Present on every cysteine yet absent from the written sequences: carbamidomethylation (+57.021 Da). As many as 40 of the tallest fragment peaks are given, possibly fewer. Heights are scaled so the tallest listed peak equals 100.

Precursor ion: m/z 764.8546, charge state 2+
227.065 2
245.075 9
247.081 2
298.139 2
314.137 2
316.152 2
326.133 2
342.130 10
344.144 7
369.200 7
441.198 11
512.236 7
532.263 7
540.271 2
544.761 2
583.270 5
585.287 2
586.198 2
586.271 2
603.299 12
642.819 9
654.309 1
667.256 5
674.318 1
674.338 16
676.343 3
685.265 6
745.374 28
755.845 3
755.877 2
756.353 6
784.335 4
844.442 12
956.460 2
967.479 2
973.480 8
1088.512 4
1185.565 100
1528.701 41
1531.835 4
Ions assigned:
227.07  b(2)-H2O
245.08  b(2)
316.15  a(3)
326.13  b(3)-H2O
342.13  internal-PDE
344.14  b(3)
369.20  y(3)
441.20  b(4)
512.24  internal-PDEVA
532.26  y(4)
544.76  y(10)(2+)
583.27  internal-PDEVAA
586.27  y(5)-NH3
603.30  y(5)
642.82  y(12)(2+)
667.26  b(6)-H2O
674.34  y(6)
685.27  b(6)
745.37  y(7)
755.85  p-H2O(2+)
784.34  b(7)
844.44  y(8)
956.46  y(9)-NH3
973.48  y(9)
1088.51  y(10)
1185.57  y(11)
1528.70  p
Candidate: EDVPDEVAAAYHGR
Probability correct: 0.99
Modified residues: none; Theoretical neutral mass: 1527.6954 Da; Precursor mass error: -0.5 ppm; Backbone bonds with an ion: 10 of 13; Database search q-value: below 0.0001; Protein match: NADP-dependent malic enzyme (CCNA_03663, A0A0H3CFK2); Location: 366-379; Organism: Caulobacter vibrioides; Measured neutral mass: 1527.695 Da; Order not shown by the fragments: E1-D2, H12-R14

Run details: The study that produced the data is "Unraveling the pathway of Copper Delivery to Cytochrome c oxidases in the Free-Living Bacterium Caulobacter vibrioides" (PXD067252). The sample is from Caulobacter vibrioides NA1000. Sample conditions: strain: NA1000; material: whole cells. Digestion enzyme: trypsin. For these measurements the instrument was timsTOF Pro.